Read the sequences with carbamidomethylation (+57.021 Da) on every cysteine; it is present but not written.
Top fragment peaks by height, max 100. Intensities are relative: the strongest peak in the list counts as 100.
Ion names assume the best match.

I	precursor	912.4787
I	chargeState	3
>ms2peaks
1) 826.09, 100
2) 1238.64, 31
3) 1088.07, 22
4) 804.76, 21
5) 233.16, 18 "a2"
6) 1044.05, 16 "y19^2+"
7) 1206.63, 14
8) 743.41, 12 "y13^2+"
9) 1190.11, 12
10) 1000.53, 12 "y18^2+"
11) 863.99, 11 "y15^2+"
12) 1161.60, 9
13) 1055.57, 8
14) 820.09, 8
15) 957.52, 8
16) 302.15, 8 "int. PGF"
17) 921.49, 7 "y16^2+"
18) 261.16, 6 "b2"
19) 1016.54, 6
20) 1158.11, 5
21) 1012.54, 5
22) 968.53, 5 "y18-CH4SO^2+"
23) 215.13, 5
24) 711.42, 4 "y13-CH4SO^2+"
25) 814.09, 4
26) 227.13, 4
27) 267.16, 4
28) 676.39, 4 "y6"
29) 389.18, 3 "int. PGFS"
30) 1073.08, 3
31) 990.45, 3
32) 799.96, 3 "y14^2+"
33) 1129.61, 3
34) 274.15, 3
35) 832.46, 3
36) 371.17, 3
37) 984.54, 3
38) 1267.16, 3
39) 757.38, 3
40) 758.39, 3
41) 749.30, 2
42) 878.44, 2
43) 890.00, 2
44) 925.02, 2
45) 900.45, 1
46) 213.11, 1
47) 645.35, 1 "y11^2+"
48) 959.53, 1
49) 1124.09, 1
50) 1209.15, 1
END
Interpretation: FLPGFSSSADQLPVRIQTDAVM(ox)ALR
Est. probability: 0.90
Chemical formula: C121H195N33O37S
Monoisotopic mass: 2734.4112 Da
Precursor mass error: +1.1 ppm
Cleavages seen: 9 of 24
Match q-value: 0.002
Measured neutral mass: 2734.414 Da

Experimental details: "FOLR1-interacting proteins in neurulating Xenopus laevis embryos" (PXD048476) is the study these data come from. In terms of species, the sample is from Xenopus laevis. Stage 16 embryo lysates; FOLR1 immunoprecipitation with cross-linked protein G beads; short SDS-PAGE run; in-gel trypsin digestion; nanoLC C18 separation on Q Exactive Plus; top 15 HCD data-dependent acquisition; X! Tandem search. Cleavage enzyme: trypsin.